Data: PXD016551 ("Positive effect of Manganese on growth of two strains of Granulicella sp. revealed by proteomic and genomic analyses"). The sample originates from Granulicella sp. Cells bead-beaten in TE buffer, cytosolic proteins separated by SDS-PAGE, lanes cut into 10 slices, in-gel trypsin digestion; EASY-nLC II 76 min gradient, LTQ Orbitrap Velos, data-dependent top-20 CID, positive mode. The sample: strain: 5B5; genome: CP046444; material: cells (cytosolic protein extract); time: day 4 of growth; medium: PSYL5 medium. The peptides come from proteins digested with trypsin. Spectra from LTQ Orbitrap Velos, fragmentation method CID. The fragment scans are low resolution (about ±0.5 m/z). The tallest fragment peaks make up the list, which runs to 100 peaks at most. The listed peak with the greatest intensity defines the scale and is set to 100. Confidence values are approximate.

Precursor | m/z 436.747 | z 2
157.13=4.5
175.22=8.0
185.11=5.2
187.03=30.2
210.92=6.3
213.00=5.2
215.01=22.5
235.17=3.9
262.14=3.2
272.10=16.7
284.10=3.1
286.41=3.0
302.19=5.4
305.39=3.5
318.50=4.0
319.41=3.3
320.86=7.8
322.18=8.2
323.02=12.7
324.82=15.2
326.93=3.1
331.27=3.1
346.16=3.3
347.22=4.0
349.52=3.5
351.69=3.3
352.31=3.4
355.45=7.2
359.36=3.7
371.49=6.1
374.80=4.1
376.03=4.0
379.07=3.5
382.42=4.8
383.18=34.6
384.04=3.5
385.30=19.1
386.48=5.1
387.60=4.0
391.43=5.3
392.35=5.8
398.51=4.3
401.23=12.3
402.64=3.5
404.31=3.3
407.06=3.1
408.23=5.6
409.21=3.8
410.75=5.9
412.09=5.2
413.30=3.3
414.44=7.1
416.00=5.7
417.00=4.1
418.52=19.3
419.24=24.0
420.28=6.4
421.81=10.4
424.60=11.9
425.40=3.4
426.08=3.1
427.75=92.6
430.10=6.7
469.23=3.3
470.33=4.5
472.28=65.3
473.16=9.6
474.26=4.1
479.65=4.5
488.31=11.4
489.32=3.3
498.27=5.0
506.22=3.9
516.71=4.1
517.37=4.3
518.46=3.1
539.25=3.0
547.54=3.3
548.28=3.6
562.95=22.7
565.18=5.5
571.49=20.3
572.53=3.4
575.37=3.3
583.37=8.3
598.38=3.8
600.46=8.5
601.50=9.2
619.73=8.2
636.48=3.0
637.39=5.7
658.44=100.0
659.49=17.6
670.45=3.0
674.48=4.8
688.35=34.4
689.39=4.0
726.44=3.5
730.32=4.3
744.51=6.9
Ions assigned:
| m/z | ion |
|---|---|
| 175.22 | y1 +R |
| 272.10 | y2 +P |
| 385.30 | y3 +I |
| 472.28 | y4 +S |
| 571.49 | y5 +V |
| 658.44 | y6 +S |
| 215.01 | b2 +N[Deamidated]V |
| 302.19 | b3 +S |
| 401.23 | b4 +V |
| 488.31 | b5 +S |
| 601.50 | b6 +I |
| 157.13 | y1-H2O |
| 383.18 | b4-H2O |
| 583.37 | b6-H2O |
| 187.03 | a2 |
| 427.75 | precursor-H2O++ |
| 384.04 | b4-H2O isotope |
| 386.48 | y3 isotope |
| 473.16 | y4 isotope |
| 489.32 | b5 isotope |
| 572.53 | y5 isotope |
| 659.49 | y6 isotope |
Best match: N[Deamidated]VSVSIPR
Reliability: 0.99
Not ruled out: none in contention
Formula: C37H65N11O13
Explained intensity: 52%
Protein match: UvrABC system protein A (GRAN_2495, A0A4Q0T105)
Residues: 18-25
Measured neutral mass: 871.479 Da
Order taken from the database: N1-V2